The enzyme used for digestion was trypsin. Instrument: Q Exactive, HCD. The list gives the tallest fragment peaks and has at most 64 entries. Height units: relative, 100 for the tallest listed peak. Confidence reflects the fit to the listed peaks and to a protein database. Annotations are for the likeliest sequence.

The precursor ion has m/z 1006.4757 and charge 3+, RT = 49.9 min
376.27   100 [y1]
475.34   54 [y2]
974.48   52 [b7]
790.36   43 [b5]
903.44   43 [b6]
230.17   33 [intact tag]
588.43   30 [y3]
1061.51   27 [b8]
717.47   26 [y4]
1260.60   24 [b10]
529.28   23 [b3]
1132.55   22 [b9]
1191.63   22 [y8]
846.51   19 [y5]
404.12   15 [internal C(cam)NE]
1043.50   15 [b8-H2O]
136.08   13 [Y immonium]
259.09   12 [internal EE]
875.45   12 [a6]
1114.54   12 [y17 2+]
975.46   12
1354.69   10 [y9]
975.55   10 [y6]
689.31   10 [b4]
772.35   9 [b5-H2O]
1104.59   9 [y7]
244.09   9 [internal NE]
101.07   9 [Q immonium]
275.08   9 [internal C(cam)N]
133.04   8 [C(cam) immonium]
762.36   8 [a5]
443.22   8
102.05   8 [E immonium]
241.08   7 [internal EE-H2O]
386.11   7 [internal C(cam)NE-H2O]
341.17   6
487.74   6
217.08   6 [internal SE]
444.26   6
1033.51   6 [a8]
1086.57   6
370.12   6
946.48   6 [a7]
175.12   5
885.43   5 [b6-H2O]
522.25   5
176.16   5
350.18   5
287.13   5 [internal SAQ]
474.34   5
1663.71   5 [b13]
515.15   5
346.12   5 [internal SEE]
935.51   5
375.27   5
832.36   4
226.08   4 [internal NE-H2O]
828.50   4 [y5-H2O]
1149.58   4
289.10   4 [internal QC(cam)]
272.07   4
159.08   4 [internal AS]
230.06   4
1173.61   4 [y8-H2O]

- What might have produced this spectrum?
  (tmt)-PSDC(cam)TLASAQC(cam)NEYSEEEELVK(tmt) 99%